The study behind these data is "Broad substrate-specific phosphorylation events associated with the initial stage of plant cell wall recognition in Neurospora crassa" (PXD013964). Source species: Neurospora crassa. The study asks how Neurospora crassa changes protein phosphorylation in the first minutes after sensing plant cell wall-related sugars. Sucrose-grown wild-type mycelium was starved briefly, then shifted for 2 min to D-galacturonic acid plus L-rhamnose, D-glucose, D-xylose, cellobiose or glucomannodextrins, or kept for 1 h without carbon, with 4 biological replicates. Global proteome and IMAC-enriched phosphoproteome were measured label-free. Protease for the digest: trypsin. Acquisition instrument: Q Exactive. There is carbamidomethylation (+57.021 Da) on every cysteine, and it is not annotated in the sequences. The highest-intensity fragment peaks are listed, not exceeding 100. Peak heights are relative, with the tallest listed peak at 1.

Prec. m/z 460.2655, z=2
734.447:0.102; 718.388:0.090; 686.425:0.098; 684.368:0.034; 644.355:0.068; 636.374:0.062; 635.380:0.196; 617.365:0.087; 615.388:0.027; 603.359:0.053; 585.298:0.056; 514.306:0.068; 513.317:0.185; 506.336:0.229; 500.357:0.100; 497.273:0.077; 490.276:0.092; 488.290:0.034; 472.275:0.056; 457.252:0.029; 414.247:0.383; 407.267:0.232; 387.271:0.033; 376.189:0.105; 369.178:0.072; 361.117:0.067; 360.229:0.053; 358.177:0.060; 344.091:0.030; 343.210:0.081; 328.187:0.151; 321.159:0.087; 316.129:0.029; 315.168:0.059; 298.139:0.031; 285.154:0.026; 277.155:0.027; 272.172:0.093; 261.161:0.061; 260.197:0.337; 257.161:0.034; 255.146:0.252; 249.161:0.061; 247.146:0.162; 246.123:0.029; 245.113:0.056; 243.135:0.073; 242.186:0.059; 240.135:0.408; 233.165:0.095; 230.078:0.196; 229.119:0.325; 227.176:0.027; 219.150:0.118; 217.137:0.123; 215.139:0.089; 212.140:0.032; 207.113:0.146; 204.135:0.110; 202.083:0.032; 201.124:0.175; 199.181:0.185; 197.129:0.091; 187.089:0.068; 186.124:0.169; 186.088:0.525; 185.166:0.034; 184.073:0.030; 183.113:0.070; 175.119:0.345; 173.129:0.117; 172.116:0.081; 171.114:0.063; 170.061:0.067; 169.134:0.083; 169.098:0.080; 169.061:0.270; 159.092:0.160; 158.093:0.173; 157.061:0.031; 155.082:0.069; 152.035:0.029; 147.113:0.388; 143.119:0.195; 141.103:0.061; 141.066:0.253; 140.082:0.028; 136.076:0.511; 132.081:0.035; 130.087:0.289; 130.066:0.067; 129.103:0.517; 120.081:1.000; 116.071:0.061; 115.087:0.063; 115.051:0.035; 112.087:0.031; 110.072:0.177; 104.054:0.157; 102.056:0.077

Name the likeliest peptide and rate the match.
ANVEVFLK
P(correct): 0.99

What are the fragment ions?
147.113	y1
260.197	y2
407.267	y3
506.336	y4
635.380	y5
734.447	y6
186.088	b2
285.154	b3
129.103	y1-H2O
130.087	y1-NH3
242.186	y2-H2O
617.365	y5-H2O
169.061	b2-NH3
158.093	a2
257.161	a3
328.187	int(VEV)
358.177	int(EVF-H2O)
360.229	int(VFL)
376.189	int(EVF)
102.056	E immonium
120.081	F immonium
187.089	b2 M+1

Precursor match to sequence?
By calculation the m/z is 460.2660, which means an error of -1.1 ppm.

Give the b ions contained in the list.
b2 and b3.

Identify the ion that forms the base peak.
m/z 120.081, ion F immonium, the immonium ion of phenylalanine.